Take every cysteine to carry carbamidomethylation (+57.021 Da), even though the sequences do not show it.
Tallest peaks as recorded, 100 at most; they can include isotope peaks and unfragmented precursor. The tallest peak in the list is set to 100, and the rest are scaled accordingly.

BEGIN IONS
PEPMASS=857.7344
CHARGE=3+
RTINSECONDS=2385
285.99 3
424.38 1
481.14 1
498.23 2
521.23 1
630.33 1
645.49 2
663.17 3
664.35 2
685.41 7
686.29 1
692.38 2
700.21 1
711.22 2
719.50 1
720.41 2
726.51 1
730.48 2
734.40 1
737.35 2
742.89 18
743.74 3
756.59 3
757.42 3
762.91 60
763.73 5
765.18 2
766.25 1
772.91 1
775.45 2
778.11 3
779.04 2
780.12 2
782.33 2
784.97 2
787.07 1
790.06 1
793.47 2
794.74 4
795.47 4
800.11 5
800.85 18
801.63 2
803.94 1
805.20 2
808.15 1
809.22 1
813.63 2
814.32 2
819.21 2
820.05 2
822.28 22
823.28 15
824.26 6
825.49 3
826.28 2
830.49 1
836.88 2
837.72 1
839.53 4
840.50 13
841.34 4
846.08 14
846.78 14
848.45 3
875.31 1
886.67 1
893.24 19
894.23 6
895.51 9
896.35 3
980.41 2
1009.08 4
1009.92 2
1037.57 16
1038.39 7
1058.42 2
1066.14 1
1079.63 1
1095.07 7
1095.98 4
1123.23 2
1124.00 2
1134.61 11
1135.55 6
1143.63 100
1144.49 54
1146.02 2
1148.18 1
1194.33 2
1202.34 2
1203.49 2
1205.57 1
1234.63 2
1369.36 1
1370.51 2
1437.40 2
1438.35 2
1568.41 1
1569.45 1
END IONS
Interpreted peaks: 685.41 y11(2+) | 846.78 y13(2+) +HW | 895.51 y14(2+) +P | 1009.08 y17(2+) +GGL | 1095.07 y19(2+) +N(deam)G | 762.91 y20(3+) +P | 800.85 y21(3+) +N | 285.99 b3 +NGN | 720.41 y6-17 | 848.45 y7-17 | 1134.61 y20-18(2+) | 1037.57 y18(2+) or b19-18(2+) | 1143.63 y9 or y20(2+)
Interpretation: NGNPN(deam)GGGLPHWPEYDQKEGYLK (fairly high)
Mods: deamidation on N5 | Theoretical neutral mass: 2570.1826 Da | Matched intensity: 43% | Backbone bonds with an ion: 7 of 22 | Protein match: Carboxylesterase 1D (Ces1d, Q8VCT4) | Position in protein: 504-526 | Protein's organism: Mus musculus | Observed mass: 2570.181 Da

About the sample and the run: The sample analysed here came from Mus musculus. Digestion was done with trypsin. Instrument of acquisition: LTQ Orbitrap Velos. Fragments were measured at unit resolution, so match them within 0.5 m/z.